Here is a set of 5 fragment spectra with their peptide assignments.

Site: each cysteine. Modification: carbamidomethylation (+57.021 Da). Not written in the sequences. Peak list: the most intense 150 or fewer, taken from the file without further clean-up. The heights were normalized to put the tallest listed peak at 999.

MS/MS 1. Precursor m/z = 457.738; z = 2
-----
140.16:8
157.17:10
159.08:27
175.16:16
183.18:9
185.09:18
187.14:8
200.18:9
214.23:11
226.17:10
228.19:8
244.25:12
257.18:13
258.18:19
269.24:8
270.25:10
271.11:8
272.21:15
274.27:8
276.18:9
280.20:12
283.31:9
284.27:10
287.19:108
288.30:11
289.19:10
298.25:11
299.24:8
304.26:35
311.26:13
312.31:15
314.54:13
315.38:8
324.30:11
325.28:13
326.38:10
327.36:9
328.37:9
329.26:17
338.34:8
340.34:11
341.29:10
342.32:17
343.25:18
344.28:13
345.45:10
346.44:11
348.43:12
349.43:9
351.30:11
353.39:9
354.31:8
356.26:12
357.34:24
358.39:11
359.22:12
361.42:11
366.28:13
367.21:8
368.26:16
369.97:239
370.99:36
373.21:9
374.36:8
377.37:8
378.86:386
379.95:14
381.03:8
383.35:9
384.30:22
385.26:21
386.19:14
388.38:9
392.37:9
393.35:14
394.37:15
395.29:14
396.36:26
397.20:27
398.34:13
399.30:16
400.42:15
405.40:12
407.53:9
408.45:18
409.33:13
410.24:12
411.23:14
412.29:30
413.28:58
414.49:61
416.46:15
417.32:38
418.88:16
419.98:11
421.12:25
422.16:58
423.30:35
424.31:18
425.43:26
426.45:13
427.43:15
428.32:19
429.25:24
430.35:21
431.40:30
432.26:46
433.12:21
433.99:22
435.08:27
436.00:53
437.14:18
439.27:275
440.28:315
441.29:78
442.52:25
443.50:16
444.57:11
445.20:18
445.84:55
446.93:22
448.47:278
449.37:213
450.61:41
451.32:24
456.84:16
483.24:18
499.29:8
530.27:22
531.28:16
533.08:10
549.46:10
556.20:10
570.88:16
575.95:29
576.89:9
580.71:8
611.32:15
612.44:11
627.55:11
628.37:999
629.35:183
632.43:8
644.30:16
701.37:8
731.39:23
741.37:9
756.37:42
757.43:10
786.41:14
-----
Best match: SAQPVQER, probability 0.99
Mods: none | Bond coverage: 5 of 7 | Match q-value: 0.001 | Stretches of unproven order: S1-A2, E7-R8
Fragment assignments: 304.26 y2; 432.26 y3; 628.37 y5; 756.37 y6; 378.86 y6^2; 159.08 b2; 287.19 b3; 384.30 b4; 369.97 y6-H2O^2; 448.47 parent-H2O^2; 629.35 y5 isotope; 757.43 y6 isotope

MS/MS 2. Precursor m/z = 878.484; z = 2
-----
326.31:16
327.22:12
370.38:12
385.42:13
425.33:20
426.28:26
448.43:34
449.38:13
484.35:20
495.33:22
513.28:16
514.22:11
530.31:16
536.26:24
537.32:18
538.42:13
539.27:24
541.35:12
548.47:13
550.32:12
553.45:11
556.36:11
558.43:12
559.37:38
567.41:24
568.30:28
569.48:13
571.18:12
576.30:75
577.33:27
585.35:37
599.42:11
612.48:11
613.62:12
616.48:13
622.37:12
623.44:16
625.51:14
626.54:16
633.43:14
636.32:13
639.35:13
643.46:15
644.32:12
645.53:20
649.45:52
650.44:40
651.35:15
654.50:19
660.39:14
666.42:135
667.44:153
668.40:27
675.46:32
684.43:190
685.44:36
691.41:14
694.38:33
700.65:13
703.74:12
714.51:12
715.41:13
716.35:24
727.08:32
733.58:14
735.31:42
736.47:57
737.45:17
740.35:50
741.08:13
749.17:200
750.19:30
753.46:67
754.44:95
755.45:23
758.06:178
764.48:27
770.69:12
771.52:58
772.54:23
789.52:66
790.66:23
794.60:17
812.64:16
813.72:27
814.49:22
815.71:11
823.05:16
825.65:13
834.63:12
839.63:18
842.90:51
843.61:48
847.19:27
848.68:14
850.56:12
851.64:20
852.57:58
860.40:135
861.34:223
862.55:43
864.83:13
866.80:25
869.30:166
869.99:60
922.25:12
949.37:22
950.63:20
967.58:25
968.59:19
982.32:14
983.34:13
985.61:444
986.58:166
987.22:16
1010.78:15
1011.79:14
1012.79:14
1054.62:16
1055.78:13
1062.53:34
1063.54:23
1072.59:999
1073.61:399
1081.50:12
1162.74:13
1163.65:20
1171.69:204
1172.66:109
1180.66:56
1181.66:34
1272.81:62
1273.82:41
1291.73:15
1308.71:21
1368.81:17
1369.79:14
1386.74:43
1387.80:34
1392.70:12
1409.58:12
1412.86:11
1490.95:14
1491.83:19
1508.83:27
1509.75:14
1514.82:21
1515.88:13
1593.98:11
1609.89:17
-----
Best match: LQQNTVSPVNVQTVTK, probability 0.99
Mods: none | Bond coverage: 11 of 15 | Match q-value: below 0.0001 | Stretches of unproven order: L1-Q2, P8-V9, T13-V14, T15-K16
Fragment assignments: 448.43 y4; 576.30 y5; 675.46 y6; 789.52 y7; 985.61 y9; 1072.59 y10; 1171.69 y11; 1272.81 y12; 1386.74 y13; 1514.82 y14; 758.06 y14^2; 585.35 b5; 684.43 b6; 1180.66 b11; 1308.71 b12; 1508.83 b14; 559.37 y5-NH3; 749.17 y14-H2O^2; 567.41 b5-H2O; 568.30 b5-NH3; 666.42 b6-H2O; 667.44 b6-NH3; 753.46 b7-H2O; 754.44 b7-NH3; 869.30 parent-H2O^2; 449.38 y4 isotope; 569.48 b5-NH3 isotope; 577.33 y5 isotope; 668.40 b6-NH3 isotope; 685.44 b6 isotope; 755.45 b7-NH3 isotope; 790.66 y7 isotope; 986.58 y9 isotope; 1073.61 y10 isotope; 1172.66 y11 isotope; 1181.66 b11 isotope; 1273.82 y12 isotope; 1387.80 y13 isotope; 1509.75 b14 isotope; 1515.88 y14 isotope

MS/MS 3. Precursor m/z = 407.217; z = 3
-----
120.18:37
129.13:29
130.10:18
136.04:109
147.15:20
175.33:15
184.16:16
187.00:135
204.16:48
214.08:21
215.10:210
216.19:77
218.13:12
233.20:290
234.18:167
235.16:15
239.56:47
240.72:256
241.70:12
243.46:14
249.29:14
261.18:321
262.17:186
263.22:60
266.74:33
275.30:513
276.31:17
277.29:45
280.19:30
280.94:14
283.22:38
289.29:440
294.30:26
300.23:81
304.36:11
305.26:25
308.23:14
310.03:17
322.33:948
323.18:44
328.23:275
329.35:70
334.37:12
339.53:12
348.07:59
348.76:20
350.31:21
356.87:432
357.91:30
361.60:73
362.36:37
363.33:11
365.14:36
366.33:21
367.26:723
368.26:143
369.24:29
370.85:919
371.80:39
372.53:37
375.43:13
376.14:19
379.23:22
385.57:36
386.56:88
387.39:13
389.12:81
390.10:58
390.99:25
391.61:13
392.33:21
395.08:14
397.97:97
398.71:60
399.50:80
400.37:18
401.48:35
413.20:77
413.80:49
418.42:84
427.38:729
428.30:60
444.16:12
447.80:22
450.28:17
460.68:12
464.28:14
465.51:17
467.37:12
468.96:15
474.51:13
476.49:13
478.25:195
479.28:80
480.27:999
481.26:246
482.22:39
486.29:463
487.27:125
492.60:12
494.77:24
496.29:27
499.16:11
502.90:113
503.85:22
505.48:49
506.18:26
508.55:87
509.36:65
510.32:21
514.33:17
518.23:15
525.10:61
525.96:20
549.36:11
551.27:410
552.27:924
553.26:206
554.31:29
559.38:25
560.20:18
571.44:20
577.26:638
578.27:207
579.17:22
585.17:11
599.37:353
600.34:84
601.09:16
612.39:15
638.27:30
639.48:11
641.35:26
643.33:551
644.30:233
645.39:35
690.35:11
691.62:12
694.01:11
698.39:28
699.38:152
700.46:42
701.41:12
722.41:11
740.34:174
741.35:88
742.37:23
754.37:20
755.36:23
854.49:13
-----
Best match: SKFDVYLYGK, probability 0.99
Mods: none | Bond coverage: 6 of 9 | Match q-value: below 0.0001 | Stretches of unproven order: S1-K2, F3-D4, G9-K10
Fragment assignments: 204.16 y2; 367.26 y3; 480.27 y4; 240.72 y4^2; 643.33 y5; 322.33 y5^2; 502.90 y8^2; 478.25 b4; 577.26 b5; 289.29 b5^2; 740.34 b6; 370.85 b6^2; 427.38 b7^2; 129.13 y1-H2O; 418.42 b7-H2O^2; 136.04 imm(Y); 368.26 y3 isotope; 479.28 b4 isotope; 481.26 y4 isotope; 578.27 b5 isotope; 644.30 y5 isotope; 741.35 b6 isotope

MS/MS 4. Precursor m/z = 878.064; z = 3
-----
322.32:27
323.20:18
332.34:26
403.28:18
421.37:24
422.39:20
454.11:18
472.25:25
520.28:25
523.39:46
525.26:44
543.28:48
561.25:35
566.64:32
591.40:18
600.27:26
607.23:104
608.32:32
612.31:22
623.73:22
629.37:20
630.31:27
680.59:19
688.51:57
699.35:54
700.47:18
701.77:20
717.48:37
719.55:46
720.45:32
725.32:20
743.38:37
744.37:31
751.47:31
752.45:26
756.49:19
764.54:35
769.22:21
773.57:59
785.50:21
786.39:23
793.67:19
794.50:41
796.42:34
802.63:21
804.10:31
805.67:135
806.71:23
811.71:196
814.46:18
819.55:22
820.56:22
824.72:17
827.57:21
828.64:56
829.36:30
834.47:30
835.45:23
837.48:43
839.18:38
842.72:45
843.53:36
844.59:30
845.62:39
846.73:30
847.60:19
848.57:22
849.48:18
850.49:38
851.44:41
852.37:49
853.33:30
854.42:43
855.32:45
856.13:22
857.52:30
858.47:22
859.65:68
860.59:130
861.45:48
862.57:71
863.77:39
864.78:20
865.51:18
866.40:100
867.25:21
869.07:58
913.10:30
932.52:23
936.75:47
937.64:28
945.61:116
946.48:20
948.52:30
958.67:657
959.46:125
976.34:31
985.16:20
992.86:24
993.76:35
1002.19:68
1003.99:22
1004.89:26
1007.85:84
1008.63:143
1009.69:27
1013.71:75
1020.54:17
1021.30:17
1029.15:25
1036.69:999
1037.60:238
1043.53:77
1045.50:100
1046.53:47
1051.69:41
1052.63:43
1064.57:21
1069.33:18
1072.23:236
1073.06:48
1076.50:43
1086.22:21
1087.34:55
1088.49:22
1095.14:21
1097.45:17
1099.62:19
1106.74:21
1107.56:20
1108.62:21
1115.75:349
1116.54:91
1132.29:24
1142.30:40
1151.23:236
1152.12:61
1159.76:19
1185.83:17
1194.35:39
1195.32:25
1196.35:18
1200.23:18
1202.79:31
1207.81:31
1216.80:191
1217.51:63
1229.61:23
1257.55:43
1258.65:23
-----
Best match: DISQDALESQGIENSPNNLSSEER, probability 0.90
Mods: none | Bond coverage: 6 of 23 | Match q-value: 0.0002 | Stretches of unproven order: D1-A6, E8-I12, E13-S15, P16-L19, S21-R24
Fragment assignments: 520.28 y4; 607.23 y5; 1045.50 y9; 945.61 y17^2; 630.31 b6; 743.38 b7; 1257.55 b12; 608.32 y5 isotope; 1046.53 y9 isotope; 1258.65 b12 isotope

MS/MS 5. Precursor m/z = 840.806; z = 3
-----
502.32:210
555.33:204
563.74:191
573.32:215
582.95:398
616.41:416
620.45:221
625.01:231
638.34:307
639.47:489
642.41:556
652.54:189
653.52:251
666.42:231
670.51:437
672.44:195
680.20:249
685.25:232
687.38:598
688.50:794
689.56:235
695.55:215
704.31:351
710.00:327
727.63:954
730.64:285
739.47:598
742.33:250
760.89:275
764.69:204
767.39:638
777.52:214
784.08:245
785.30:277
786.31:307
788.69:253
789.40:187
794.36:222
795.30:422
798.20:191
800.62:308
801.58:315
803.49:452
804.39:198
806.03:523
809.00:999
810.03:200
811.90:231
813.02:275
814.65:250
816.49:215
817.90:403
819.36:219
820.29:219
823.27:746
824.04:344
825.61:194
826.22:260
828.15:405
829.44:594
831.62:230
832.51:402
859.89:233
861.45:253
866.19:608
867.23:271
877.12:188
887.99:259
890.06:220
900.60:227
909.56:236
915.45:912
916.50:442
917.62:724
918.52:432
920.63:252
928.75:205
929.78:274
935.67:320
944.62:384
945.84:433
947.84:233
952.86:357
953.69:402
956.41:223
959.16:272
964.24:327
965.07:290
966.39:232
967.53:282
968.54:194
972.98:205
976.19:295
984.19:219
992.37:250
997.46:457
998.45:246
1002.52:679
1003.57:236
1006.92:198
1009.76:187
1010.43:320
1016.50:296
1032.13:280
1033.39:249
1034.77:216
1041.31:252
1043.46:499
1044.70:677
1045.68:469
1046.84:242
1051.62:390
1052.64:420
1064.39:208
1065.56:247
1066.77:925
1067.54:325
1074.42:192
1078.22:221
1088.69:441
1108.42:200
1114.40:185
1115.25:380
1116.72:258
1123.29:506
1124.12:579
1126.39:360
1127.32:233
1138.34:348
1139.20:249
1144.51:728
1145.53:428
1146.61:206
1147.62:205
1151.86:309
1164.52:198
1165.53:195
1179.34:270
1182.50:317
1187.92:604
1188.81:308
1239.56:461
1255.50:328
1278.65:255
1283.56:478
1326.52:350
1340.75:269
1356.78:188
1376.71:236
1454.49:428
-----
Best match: VKPNNVIENGVLVTQDIANILEK, probability 0.99
Mods: none | Bond coverage: 13 of 22 | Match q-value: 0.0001 | Stretches of unproven order: V1-G10
Fragment assignments: 502.32 y4; 616.41 y5; 687.38 y6; 800.62 y7; 915.45 y8; 1043.46 y9; 1144.51 y10; 1356.78 y12; 1065.56 b10; 1164.52 b11; 582.95 b11^2; 639.47 b12^2; 1376.71 b13; 739.47 b14^2; 803.49 b15^2; 917.62 b17^2; 952.86 b18^2; 1066.77 b20^2; 1123.29 b21^2; 1187.92 b22^2; 916.50 y8 isotope; 1145.53 y10 isotope

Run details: The origin of the sample is Magallana gigas. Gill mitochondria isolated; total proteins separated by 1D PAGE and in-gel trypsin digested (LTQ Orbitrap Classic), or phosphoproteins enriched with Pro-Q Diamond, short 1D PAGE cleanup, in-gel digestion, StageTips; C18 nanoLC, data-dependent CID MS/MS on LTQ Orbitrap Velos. The digestion used trypsin. Fragment tolerance: 0.5 m/z.